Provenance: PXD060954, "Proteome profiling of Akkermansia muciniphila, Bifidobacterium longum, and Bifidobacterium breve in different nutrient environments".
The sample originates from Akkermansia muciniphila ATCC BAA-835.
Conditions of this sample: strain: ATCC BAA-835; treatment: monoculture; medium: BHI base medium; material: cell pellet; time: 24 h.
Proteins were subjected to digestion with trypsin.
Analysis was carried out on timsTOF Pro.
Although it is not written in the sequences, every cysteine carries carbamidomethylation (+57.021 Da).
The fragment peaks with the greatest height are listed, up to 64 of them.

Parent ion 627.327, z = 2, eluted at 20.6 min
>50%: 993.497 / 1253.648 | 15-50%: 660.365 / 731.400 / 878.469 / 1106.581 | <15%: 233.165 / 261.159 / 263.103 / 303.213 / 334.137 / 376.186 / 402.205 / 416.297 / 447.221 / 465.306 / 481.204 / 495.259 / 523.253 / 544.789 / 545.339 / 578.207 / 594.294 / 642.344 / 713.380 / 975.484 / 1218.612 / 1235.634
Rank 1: FLDFADEIKR
Match confidence: very strong
Chemical formula: C58H88N14O17
Calculated monoisotopic mass: 1252.6452 Da
Matched intensity: 96%
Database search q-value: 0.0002
Species: Akkermansia muciniphila
Precursor neutral mass: 1252.639 Da
Peaks accounted for: p (1253.648) | y8 (993.497) | y6 (731.400) | y7 (878.469) | y9 (1106.581) | y5 (660.365) | b3 (376.186) | a2 (233.165) | y4 (545.339) | b2 (261.159) | y8-H2O (975.484) | a4 (495.259) | y3 (416.297) | int LDFA (447.221) | b4 (523.253) | y2 (303.213) | b5 (594.294) | y9-H2O^2 (544.789) | int DFA (334.137) | int DF (263.103)